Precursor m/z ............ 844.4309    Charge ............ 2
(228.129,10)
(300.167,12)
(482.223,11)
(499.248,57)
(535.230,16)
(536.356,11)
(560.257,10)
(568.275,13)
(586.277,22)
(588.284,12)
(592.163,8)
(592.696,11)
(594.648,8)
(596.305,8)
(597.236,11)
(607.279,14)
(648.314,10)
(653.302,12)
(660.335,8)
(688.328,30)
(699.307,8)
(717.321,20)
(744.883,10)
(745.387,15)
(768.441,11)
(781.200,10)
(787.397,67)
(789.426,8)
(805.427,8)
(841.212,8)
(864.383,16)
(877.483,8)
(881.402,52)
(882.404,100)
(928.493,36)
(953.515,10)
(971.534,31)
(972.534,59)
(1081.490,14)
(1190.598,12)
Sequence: (+57.02)-VAAAESMPLLLEC(+57.02)AR [0.30]; alternatively VAAAE(+57.02)SMPLLLEC(+57.02)AR [0.05]
Fragment ions (best match): 499.248 b5, 535.230 y4, 568.275 b6-18, 586.277 b6, 648.314 y5, 699.307 b7-18, 717.321 b7, 953.515 y8-18, 971.534 y8

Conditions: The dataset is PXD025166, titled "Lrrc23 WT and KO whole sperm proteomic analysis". Organism(s): Mus musculus. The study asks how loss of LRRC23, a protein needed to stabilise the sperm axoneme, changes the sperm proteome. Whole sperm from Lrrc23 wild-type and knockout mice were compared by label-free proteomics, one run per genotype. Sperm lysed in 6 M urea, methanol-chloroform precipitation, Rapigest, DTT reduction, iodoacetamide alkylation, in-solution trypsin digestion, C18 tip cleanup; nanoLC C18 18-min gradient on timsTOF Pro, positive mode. Sample conditions: material: sperm; genotype: Lrrc23 knockout; extract: urea lysate, trypsin digest. Peptides were generated by digestion with trypsin. Measurements were performed with timsTOF Pro as the instrument.